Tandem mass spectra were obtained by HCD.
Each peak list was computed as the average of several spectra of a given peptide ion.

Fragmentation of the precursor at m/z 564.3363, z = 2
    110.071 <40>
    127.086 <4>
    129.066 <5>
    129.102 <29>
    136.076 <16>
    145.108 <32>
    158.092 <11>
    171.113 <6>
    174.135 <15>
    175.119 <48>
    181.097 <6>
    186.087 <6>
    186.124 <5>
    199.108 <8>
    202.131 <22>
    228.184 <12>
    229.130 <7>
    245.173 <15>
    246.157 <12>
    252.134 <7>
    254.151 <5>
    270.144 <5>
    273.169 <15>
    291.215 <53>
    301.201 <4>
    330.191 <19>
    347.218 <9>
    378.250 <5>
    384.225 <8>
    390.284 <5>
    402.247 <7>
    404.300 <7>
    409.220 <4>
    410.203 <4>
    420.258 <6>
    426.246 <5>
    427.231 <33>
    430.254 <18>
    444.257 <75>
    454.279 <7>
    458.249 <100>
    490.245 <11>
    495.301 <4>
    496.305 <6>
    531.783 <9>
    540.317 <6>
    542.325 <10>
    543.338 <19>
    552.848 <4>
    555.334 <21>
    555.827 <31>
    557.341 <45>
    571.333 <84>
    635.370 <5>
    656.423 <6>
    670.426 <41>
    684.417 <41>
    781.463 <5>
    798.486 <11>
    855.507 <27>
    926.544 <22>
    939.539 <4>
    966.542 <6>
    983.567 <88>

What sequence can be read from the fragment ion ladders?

Converting the precursor at m/z 564.3363 (2+) to neutral mass gives 1126.658 Da.

y ladder (C-terminus first), start = water + proton (19.018):
y1 175.119: +156.101 = R
y2 246.157: +71.038 = A
y4 444.257: +198.100 = a gap (could be P + T, in either order)
y5 557.341: +113.084 = L/I
y6 670.426: +113.085 = L/I
y7 798.486: +128.060 = Q
y8 855.507: +57.021 = G
y9 926.544: +71.037 = A
Last y -> MH+ (whole peptide): 201.12 = G with the terminal +144.10

b ions, from the N-terminus, starting at a proton (1.007):
b1 202.131: +201.124 = G with the terminal +144.10
b2 273.169: +71.038 = A
b3 330.191: +57.022 = G
b4 458.249: +128.058 = Q
b5 571.333: +113.084 = L/I
b6 684.417: +113.084 = L/I
b7 781.463: +97.046 = P
From the final b ion to the full peptide (MH+, water subtracted): 328.19 = a gap, not read here

Across the two ladders, b 781.463 to the complement of y 246.157: 101.05 = T

The peptide (+144.10)-GAGQIIPTAR is the match, with a theoretical mass of 1126.658 Da. The steps do not tell L from I, so the letters chosen there are not shown by the ladders.

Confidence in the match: firm
Peak labels: 129.066 int AG; 145.108 whole tag; 158.092 y1-17; 171.113 int PT-28; 174.135 a1; 175.119 y1; 181.097 int PT-18; 186.087 int GQ; 199.108 int PT; 202.131 b1; 229.130 y2-17; 245.173 a2; 246.157 y2; 252.134 int PTA-18; 270.144 int PTA; 273.169 b2; 330.191 b3; 426.246 y4-18; 427.231 y4-17; 430.254 a4; 444.257 y4; 458.249 b4; 540.317 y5-17; 543.338 a5; 555.334 p-18^2; 555.827 p-17^2; 557.341 y5; 571.333 b5; 656.423 a6; 670.426 y6; 684.417 b6; 781.463 b7; 798.486 y7; 855.507 y8; 926.544 y9